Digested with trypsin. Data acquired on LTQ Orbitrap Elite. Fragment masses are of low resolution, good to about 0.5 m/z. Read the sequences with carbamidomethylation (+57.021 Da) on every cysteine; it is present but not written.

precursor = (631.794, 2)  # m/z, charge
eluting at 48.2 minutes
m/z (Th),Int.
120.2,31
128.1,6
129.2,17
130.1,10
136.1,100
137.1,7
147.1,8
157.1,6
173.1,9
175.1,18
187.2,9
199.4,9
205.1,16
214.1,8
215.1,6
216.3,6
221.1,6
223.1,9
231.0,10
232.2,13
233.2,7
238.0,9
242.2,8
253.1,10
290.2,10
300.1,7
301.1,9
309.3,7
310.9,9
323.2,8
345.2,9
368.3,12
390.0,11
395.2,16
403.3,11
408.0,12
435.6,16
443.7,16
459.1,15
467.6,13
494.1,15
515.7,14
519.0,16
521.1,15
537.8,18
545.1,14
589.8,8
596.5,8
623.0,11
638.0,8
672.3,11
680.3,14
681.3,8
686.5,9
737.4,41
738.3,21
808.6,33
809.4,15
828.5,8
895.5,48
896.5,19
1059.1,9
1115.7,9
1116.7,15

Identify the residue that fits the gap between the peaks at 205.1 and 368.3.
The gap comes to 163.2. The residue that fits is tyrosine (Y), residue mass 163.1.

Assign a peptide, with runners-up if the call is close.
1. FGYSAGGVEYGR: 0.99

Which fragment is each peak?
imm Y: 136.1
y1-H2O: 157.1
y1: 175.1
b2-H2O: 187.2
b2: 205.1
y2: 232.2
b3: 368.3
y3: 395.2
parent-H2O^2: 623.0
y6: 680.3
y6 13C: 681.3
y7: 737.4
y7 13C: 738.3
y8: 808.6
y8 13C: 809.4
y9: 895.5
y9 13C: 896.5
y11: 1115.7

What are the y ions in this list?
y1, y2, y3, y6, y7, y8, y9 and y11.

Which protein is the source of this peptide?
WSC domain-containing protein (FOXG_13095, A0A0J9WSF2), residues 317 to 328.